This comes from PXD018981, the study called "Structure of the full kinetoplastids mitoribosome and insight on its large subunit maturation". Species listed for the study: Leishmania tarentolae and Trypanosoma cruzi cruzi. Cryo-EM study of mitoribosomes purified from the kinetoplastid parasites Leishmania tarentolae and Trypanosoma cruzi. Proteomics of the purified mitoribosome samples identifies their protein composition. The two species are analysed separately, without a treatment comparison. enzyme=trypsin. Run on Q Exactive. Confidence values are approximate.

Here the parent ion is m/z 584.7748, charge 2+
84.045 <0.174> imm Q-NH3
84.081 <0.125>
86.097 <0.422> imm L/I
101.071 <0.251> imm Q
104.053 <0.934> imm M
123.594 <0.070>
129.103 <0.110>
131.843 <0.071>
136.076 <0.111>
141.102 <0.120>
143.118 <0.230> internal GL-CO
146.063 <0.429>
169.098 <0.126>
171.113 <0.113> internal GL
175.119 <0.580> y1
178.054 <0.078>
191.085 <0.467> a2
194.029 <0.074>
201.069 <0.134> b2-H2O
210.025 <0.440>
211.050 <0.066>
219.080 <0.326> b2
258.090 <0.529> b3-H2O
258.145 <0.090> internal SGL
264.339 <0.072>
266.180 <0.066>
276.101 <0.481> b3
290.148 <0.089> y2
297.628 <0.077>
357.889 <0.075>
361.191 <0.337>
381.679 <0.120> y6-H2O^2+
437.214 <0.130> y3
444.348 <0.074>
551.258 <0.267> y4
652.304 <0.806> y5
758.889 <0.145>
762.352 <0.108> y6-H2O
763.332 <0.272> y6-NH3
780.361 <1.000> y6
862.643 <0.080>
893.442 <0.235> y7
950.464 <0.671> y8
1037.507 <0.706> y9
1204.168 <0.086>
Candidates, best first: {"MSGLQTNFDR": 0.99}
Intensity explained: 76%
Backbone bonds with an ion: 9 of 9
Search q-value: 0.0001
Species: Trypanosoma cruzi